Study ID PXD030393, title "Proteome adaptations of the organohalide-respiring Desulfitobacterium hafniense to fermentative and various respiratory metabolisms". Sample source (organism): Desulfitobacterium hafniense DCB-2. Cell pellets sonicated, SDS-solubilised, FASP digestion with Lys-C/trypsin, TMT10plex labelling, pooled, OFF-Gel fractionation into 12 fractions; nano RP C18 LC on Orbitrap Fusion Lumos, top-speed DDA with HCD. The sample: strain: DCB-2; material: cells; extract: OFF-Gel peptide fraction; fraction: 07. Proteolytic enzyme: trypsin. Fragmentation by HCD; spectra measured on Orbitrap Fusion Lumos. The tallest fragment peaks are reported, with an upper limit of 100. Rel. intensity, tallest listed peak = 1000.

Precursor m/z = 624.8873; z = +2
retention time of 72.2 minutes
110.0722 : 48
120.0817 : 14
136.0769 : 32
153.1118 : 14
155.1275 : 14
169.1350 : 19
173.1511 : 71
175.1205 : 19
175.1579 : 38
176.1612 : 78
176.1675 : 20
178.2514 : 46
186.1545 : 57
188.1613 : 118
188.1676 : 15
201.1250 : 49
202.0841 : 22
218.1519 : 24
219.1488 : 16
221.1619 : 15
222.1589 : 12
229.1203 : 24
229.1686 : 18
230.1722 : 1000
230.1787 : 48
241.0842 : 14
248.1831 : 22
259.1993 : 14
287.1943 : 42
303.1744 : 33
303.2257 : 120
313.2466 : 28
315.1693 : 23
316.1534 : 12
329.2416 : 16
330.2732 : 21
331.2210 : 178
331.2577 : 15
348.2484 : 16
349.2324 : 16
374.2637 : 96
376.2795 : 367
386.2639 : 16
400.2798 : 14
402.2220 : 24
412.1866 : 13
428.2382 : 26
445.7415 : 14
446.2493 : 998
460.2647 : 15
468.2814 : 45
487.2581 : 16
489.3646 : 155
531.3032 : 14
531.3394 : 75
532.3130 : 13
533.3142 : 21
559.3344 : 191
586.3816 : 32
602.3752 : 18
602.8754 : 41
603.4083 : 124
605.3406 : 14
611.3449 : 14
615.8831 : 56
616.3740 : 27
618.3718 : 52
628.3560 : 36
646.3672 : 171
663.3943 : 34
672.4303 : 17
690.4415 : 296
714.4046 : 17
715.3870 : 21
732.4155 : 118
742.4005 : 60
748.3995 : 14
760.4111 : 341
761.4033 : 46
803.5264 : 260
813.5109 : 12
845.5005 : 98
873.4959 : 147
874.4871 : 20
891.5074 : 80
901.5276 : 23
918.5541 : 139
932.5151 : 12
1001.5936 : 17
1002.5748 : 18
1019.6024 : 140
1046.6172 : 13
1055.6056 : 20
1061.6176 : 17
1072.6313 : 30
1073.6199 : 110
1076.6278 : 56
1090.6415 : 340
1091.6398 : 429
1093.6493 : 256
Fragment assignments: y1 (376.2795), y2 (489.3646), y3 (603.4083), y4 (690.4415), y5 (803.5264), y6 (918.5541), b1 (331.2210), b2 (446.2493), b3 (559.3344), b4 (646.3672), b5 (760.4111), b6 (873.4959), y3-NH3 (586.3816), y4-H2O (672.4303), y6-NH3 (901.5276), b2-H2O (428.2382), b4-H2O (628.3560), b5-H2O (742.4005), a1 (303.2257), a3 (531.3394), a4 (618.3718), a5 (732.4155), a6 (845.5005), precursor-H2O(2+) (615.8831), precursor-NH3(2+) (616.3740), int(IS) (201.1250), int(SN) (202.0841), int(DI) (229.1203), int(ISN) (315.1693), int(DIS) (316.1534), tag ion (230.1722)
Ranked matches:
1. [TMT6plex]-TDISNLK[TMT6plex] (99%)
PTMs: a TMT 6/10/11-plex tag on the N-terminus and a TMT 6/10/11-plex tag on K7
Molecular formula: C49[13C]8H99N11[15N]2O17
Precursor error: +8.8 ppm
Taxon: Desulfitobacterium hafniense
Measured neutral mass: 1247.760 Da
Stretches of unproven order: none